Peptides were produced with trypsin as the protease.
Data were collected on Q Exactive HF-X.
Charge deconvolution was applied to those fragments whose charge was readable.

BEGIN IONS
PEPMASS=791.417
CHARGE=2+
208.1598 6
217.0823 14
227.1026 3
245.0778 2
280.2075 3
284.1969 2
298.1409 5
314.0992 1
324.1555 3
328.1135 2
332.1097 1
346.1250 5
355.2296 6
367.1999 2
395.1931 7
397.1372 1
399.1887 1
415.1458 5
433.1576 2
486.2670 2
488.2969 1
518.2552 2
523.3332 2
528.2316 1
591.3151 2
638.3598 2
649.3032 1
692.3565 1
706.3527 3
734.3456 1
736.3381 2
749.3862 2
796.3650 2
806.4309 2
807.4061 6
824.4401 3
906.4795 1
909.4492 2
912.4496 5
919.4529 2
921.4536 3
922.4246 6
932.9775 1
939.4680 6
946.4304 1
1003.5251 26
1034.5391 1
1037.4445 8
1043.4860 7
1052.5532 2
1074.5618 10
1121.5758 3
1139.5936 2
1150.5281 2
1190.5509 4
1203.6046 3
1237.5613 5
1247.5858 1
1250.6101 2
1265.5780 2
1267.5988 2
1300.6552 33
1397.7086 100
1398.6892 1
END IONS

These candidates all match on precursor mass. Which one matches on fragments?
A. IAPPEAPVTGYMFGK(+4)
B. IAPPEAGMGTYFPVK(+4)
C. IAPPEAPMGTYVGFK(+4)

A; IAPPEAPVTGYMFGK(+4).

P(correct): 0.99
Labelled peaks: 208.1598 (y2); 227.1026 (internal PE); 298.1409 (internal PEA); 324.1555 (internal PPE); 355.2296 (y3); 395.1931 (internal APPE); 486.2670 (y4); 591.3151 (internal PPEAPV); 649.3032 (internal PVTGYM); 706.3527 (y6); 807.4061 (y7); 906.4795 (y8); 1003.5251 (y9); 1074.5618 (y10); 1203.6046 (y11); 1300.6552 (y12); 1397.7086 (y13)